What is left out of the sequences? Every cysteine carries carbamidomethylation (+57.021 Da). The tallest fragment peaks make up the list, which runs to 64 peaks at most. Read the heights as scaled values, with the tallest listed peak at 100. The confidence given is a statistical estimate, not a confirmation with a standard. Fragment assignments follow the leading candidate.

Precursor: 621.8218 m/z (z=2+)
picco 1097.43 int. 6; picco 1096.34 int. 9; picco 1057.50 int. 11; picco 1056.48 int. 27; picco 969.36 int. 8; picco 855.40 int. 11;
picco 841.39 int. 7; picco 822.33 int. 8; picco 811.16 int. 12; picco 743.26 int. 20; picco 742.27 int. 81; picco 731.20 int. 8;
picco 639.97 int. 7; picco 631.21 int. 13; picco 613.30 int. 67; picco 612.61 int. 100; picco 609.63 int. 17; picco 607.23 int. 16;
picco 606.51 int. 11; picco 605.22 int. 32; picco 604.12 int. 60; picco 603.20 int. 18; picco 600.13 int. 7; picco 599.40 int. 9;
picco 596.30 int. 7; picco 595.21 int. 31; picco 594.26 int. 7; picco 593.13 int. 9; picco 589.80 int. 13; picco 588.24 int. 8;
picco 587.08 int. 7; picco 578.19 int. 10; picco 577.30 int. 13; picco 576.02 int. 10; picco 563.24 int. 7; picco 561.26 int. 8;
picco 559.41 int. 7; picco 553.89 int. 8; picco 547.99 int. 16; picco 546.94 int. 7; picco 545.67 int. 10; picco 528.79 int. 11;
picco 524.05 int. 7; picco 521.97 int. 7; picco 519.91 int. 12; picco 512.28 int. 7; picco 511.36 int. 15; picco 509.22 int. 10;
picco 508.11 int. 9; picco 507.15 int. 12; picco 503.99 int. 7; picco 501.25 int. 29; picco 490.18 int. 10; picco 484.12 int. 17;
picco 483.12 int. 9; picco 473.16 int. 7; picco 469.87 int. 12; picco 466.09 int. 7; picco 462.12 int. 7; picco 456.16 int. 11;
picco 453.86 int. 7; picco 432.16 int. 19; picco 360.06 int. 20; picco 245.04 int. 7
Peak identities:
ion	m/z
prec-H2O^2	612.61
y6	742.27
y5	595.21
b5	501.25
y9	1056.48
y6 isotope	743.26
a4	360.06
y4	432.16
b5-NH3	484.12
b6-NH3	631.21
b7	811.16
y9^2	528.79
y7	855.40
y9 isotope	1057.50
b5-H2O	483.12
y10^2	593.13
b10	1096.34
y8	969.36
a5	473.16
y5 isotope	596.30
b10 isotope	1097.43
Suggested sequence: GESNLFYTLAK (prob. 99%)
PTMs: none
Calculated monoisotopic mass: 1241.6292 Da
Backbone bonds with an ion: 8 of 10
Order taken from the database: T8-A10

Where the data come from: The analysed material came from Escherichia coli. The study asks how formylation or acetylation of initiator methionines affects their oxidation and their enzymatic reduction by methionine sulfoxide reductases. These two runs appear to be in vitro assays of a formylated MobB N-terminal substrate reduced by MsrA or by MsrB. Sample details: method: C18 nanoLC, Orbitrap Fusion Lumos, positive mode, DDA CID. Protein cleavage by trypsin. Fragmentation used: CID. Low-resolution MS/MS; allow 0.5 m/z on fragment masses.